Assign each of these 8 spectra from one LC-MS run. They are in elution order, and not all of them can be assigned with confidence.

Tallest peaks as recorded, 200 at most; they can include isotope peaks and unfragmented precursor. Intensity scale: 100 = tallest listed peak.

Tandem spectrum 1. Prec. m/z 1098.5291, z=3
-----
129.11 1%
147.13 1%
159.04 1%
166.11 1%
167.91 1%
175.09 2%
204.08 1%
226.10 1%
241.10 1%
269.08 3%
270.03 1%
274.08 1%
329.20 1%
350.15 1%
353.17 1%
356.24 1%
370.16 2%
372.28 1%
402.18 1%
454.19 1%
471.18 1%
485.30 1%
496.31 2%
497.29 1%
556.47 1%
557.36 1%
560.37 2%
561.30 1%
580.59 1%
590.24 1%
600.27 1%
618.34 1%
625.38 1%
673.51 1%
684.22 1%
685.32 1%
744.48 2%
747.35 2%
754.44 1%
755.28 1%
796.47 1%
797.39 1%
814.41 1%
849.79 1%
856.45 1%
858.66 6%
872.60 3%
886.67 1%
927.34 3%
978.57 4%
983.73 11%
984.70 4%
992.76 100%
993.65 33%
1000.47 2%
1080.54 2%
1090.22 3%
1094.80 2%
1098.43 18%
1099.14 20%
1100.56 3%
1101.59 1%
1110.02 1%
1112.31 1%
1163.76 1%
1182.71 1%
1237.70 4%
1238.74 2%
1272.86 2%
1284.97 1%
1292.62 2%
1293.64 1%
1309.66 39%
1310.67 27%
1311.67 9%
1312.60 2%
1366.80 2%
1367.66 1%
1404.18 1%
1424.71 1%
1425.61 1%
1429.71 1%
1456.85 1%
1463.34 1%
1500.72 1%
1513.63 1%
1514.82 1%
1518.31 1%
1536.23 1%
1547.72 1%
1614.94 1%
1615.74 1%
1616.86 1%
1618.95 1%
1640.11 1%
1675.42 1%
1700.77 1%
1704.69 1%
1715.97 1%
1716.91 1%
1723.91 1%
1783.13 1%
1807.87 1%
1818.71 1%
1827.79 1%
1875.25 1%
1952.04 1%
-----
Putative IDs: no peptide assigned
Precursor neutral mass: 3292.565 Da

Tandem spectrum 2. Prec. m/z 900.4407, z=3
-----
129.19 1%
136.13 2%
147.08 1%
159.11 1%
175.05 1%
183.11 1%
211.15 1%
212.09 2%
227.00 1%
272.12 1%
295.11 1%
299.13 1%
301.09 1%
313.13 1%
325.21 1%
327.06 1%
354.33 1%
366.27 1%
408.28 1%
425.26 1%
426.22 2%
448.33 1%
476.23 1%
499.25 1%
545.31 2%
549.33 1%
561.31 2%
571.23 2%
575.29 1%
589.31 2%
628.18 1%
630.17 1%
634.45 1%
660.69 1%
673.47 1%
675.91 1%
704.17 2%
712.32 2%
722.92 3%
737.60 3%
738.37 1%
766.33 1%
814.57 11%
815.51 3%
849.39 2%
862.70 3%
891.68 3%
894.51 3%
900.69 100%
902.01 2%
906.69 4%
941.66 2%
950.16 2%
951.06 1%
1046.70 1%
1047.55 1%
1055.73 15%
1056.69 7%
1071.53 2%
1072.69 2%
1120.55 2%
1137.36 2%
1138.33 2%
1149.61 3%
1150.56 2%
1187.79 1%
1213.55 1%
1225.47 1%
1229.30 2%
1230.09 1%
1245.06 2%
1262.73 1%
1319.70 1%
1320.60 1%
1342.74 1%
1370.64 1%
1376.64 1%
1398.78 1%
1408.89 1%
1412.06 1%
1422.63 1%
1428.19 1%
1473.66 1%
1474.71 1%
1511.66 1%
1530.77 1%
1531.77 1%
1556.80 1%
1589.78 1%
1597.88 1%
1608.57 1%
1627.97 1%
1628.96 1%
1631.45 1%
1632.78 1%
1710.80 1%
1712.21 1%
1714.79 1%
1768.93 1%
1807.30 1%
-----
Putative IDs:
1. LPNTYPNSPSPGPGGLGGSVHYATMAR picked at isotope +1 (prob. 0.90)
Precursor neutral mass: 2698.300 Da (M+1 peak); Order taken from the database: P6-N7, G15-L16, G17-V20, A23-A26
Peaks accounted for: imm. Y 136.13, y(1)+ 175.05, a(2)+ 183.11, b(2)+ 211.15, b(5)++ 295.11, b(3)+ 325.21, b(4)-H2O+ 408.28, y(7)++ 425.26, b(4)+ 426.22, y(5)+ 549.33, a(5)+ 561.31, b(5)-H2O+ 571.23, y(11)++ 575.29, b(5)+ 589.31, y(22)+++ 704.17, y(6)+ 712.32, y(15)++ 737.60, y(17)++ 814.57, y(7)+ 849.39, y(26)+++ 862.70, y(19)++ 906.69, y(20)++ 950.16, y(22)-H2O++ 1046.70, y(22)++ 1055.73, b(10)+ 1071.53, y(23)++ 1137.36, y(11)+ 1149.61, y(11)+ isotope 1150.56, y(24)++ 1187.79, b(12)+ 1225.47, y(25)++ 1245.06, y(13)+ 1319.70, y(14)+ 1376.64, y(15)+ 1473.66, y(16)+ 1530.77, y(18)+ 1714.79

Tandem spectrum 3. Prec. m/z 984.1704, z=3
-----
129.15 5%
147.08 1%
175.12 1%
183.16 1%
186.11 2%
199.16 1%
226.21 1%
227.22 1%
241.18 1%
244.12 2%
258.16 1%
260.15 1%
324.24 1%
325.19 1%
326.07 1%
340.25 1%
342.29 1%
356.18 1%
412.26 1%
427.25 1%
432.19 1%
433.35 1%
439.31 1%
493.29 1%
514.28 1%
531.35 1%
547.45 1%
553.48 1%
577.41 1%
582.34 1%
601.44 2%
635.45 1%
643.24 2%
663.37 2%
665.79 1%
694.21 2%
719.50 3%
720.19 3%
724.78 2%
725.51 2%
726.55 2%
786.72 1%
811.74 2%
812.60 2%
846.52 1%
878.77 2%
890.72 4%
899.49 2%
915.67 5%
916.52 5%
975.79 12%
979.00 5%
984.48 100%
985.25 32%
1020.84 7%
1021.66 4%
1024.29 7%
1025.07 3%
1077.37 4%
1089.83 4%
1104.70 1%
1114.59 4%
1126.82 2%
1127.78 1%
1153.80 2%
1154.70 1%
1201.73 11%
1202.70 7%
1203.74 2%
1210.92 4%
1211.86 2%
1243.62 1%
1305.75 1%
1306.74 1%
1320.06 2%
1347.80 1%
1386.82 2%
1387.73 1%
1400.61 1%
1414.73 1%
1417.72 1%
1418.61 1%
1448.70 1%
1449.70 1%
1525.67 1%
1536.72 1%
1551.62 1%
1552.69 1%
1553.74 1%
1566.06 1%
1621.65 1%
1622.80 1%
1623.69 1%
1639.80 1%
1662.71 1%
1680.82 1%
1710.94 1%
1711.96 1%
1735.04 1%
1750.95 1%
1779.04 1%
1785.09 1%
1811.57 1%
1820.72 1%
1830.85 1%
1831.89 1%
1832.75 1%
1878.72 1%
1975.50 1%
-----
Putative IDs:
1. STENVNKMPELSSFGKPSSSVQGTGLIR (prob. 0.99)
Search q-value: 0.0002; Taxon: Mus musculus; Precursor neutral mass: 2949.489 Da; Order taken from the database: S1-E3, E10-L11, G15-K16, S18-I27
Peaks accounted for: y(1)+ 175.12, b(4)+ 432.19, b(5)-NH3+ 514.28, b(5)+ 531.35, y(12)++ 601.44, y(14)++ 694.21, y(25)+++ 878.77, y(19)++ 975.79, y(20)++ 1024.29, y(21)++ 1089.83, y(11)+ 1104.70, y(22)++ 1153.80, y(12)+ 1201.73, y(12)+ isotope 1202.70, y(23)++ 1210.92, b(11)+ 1243.62, y(14)+ 1386.82, y(14)+ isotope 1387.73, b(13)-NH3+ 1400.61, b(13)+ 1417.72, b(13)+ isotope 1418.61

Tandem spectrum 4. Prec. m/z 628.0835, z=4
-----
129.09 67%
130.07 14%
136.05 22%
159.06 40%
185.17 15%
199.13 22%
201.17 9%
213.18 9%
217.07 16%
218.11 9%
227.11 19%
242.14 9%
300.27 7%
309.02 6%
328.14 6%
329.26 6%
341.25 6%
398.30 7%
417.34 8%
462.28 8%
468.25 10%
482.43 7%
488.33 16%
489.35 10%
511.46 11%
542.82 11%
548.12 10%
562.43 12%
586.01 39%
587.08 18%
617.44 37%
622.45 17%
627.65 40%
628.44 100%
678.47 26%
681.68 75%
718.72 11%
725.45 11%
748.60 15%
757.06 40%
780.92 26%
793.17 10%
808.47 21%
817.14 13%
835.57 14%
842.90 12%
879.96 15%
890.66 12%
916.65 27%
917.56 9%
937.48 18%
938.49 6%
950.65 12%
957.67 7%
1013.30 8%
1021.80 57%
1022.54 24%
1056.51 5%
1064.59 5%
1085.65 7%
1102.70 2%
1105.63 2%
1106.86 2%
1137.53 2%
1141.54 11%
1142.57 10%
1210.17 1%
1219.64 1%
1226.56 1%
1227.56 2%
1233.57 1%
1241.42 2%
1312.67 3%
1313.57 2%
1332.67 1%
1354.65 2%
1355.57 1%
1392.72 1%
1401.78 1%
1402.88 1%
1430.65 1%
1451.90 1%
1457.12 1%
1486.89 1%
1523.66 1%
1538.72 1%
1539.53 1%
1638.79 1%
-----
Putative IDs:
1. KLPEPLFTNDKYADFIEANRK (prob. 0.99)
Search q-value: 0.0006; Taxon: Mus musculus; Precursor neutral mass: 2508.305 Da; Order taken from the database: K1-L2, P3-E4, P5-L6, T8-D10, Y12-D14, N19-K21
Peaks accounted for: y(1)-H2O+ 129.09, imm. Y 136.05, b(2)+ 242.14, y(5)++ 309.02, y(3)+ 417.34, b(4)+ 468.25, y(4)+ 488.33, y(14)+++ 562.43, y(5)+ 617.44, b(6)+ 678.47, y(17)+++ 681.68, y(19)+++ 757.06, b(14)++ 817.14, y(14)++ 842.90, b(15)++ 890.66, y(15)++ 916.65, y(17)++ 1021.80, b(9)-H2O+ 1022.54, b(10)-H2O+ 1137.53, y(10)+ 1226.56, y(11)+ 1354.65, y(11)+ isotope 1355.57

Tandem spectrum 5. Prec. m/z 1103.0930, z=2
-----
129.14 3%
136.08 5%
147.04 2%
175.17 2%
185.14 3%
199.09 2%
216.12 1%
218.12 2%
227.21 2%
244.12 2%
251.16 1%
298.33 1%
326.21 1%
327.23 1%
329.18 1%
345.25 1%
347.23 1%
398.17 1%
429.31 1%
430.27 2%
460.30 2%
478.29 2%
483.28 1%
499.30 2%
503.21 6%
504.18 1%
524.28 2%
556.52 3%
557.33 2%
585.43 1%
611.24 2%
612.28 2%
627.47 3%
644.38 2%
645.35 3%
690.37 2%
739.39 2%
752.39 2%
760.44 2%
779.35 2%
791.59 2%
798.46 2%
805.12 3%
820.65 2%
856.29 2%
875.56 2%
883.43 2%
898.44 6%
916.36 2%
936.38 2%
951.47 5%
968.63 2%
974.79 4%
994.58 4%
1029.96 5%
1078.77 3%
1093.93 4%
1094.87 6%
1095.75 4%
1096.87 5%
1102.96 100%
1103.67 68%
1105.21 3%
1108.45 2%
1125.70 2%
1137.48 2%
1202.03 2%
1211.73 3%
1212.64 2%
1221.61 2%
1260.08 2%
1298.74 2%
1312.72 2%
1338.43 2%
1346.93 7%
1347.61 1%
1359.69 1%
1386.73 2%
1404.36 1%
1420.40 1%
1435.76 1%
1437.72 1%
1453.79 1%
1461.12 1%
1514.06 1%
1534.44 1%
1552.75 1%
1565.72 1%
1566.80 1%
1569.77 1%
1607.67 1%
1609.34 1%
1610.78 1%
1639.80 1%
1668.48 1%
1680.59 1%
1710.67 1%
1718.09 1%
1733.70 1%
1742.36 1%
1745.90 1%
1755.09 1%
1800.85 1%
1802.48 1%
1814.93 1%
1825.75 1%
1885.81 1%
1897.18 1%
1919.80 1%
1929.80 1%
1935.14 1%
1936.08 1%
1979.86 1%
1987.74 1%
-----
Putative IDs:
1. RQLLEQSLKDLEYELEAK (prob. 0.99)
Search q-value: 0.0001; Taxon: Mus musculus; Precursor neutral mass: 2204.171 Da; Order taken from the database: R1-L3, L4-E5, S7-L8, L11-E12, Y13-E14
Peaks accounted for: a(1)+ 129.14, imm. Y 136.08, y(1)+ 147.04, y(2)+ 218.12, y(3)-H2O+ 329.18, y(3)+ 347.23, b(3)+ 398.17, y(4)+ 460.30, a(4)+ 483.28, y(6)+ 752.39, b(8)+ 968.63, y(8)+ 994.58, b(9)-H2O+ 1078.77, p-H2O++ 1093.93, b(9)+ 1096.87, b(10)+ 1211.73, b(10)+ isotope 1212.64, b(12)-H2O+ 1435.76, y(12)+ 1437.72, b(12)+ 1453.79, y(13)+ 1565.72, y(13)+ isotope 1566.80, a(14)+ 1718.09, b(14)+ 1745.90

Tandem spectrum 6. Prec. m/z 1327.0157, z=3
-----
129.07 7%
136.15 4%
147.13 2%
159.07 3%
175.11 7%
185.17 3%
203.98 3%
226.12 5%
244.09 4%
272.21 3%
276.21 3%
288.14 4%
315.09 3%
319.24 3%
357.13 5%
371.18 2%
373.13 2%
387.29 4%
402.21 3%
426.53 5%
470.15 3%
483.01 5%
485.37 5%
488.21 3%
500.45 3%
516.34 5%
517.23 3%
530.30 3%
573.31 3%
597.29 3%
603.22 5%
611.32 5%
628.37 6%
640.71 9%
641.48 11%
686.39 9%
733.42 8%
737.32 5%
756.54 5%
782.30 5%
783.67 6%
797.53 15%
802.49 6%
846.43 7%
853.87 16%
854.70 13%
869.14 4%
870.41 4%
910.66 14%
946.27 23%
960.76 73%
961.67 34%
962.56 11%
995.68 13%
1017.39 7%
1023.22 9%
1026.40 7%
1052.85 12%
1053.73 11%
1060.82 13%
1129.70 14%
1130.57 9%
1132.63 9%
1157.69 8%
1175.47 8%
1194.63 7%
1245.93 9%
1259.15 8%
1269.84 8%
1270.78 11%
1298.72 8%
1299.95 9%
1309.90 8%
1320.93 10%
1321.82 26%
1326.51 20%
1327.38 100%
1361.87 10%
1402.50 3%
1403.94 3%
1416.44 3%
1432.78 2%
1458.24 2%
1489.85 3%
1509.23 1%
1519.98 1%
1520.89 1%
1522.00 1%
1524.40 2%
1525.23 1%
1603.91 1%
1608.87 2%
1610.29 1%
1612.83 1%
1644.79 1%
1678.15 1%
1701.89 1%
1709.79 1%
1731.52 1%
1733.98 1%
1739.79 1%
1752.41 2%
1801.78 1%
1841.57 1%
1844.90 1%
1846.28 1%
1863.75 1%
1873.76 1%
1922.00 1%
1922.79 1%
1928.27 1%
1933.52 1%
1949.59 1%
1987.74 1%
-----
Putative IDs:
1. SSAVEHDGRIQIGDQIIAVDGTNLQGFTNQQAVEVLR (prob. 0.98)
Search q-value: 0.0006; Taxon: Mus musculus; Precursor neutral mass: 3978.025 Da; Order taken from the database: S1-H6, D7-G8, R9-D14, Q15-I16, V19-L24, G26-F27, T28-Q31, A32-V33, L36-R37
Peaks accounted for: a(2)+ 147.13, y(2)+ 288.14, y(3)+ 387.29, y(4)+ 516.34, b(6)+ 611.32, y(6)+ 686.39, b(14)++ 733.42, b(8)+ 783.67, b(15)++ or y(7)-NH3+ 797.53, b(16)++ 853.87, b(17)++ 910.66, b(18)++ 946.27, y(18)++ or b(19)++ 995.68, b(10)+ or b(20)++ 1052.85, y(10)+ 1157.69, b(24)++ 1245.93, b(25)++ 1309.90, y(12)+ 1361.87, y(13)+ 1489.85

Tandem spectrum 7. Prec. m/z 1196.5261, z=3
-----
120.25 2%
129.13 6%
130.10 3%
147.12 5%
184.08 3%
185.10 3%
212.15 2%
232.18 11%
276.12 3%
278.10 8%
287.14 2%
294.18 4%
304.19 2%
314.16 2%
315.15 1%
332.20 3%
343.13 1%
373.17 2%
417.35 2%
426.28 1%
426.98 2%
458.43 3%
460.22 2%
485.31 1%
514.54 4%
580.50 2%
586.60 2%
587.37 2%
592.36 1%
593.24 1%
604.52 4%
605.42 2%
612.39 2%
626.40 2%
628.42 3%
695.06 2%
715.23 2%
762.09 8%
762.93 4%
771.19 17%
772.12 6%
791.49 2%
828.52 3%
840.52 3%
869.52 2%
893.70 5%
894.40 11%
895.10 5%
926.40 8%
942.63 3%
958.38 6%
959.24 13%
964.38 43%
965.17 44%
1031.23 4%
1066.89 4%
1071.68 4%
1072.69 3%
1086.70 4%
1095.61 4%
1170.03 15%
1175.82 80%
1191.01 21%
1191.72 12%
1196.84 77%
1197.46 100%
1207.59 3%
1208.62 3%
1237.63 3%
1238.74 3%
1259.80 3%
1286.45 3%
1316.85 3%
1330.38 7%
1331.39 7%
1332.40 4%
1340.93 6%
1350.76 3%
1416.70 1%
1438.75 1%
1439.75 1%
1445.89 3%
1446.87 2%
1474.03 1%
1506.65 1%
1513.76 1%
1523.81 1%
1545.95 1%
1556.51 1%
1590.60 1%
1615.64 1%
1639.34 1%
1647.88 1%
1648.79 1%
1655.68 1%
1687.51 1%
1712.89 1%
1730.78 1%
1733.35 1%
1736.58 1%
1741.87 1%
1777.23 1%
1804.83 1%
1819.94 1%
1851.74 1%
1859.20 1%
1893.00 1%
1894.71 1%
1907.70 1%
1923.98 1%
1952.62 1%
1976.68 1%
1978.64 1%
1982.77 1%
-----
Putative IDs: unknown
Precursor neutral mass: 3586.556 Da

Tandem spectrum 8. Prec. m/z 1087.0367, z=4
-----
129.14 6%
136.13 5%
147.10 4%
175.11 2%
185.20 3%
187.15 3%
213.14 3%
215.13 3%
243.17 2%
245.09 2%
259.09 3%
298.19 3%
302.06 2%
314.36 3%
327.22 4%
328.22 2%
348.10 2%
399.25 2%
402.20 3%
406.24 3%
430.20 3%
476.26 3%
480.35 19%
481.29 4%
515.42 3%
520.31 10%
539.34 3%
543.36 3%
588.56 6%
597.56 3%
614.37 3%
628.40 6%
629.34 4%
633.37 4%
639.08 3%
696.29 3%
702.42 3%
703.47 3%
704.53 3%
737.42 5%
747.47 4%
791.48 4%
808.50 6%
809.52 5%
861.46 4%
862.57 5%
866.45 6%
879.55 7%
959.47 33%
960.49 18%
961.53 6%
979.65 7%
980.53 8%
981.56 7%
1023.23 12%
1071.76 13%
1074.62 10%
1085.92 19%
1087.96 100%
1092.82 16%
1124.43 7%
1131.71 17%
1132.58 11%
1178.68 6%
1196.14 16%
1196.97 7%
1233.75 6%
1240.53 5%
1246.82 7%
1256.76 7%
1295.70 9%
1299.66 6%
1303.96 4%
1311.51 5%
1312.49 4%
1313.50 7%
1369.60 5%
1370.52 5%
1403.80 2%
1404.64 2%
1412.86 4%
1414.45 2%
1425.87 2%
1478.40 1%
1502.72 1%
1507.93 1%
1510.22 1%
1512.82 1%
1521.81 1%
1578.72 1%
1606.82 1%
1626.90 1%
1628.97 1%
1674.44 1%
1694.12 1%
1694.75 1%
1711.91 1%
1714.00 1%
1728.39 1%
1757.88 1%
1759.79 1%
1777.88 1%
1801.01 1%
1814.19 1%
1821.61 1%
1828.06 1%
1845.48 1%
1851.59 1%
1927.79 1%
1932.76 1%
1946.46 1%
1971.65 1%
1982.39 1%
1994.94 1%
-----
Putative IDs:
1. YMKESQVLLTLTNPVENLTHVTLLECDEGDPDNINSTAK (prob. 0.99)
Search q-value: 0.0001; Taxon: Mus musculus; Precursor neutral mass: 4344.118 Da; Order taken from the database: Y1-V7, L11-T12, P14-T22, L24-E28, N35-A38
Peaks accounted for: y(1)-H2O+ 129.14, imm. Y 136.13, y(1)+ 147.10, y(9)++ 480.35, y(5)+ 520.31, b(10)++ 597.56, y(6)+ 633.37, b(12)++ 704.53, y(7)+ 747.47, y(8)+ 862.57, b(7)+ 866.45, y(9)+ 959.47, y(9)+ isotope 960.49, b(8)+ 979.65, y(27)+++ 980.53, y(10)+ 1074.62, b(9)+ 1092.82, y(11)+ 1131.71, y(11)+ isotope 1132.58, b(22)++ 1256.76, b(23)++ 1313.50, y(26)-H2O++ 1403.80, y(26)++ 1412.86

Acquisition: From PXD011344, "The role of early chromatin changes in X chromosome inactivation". Biological source: Mus musculus. Recorded for this sample: strain: TX1072 female embryonic stem cell line or derived clone; material: embryonic stem cell nuclear extract; extract: anti-FLAG immunoprecipitation, on-bead digest. Digestion of the proteins employed trypsin. Note that the data were acquired on Orbitrap Fusion with HCD fragmentation. Fragment masses are of low resolution, good to about 0.5 m/z.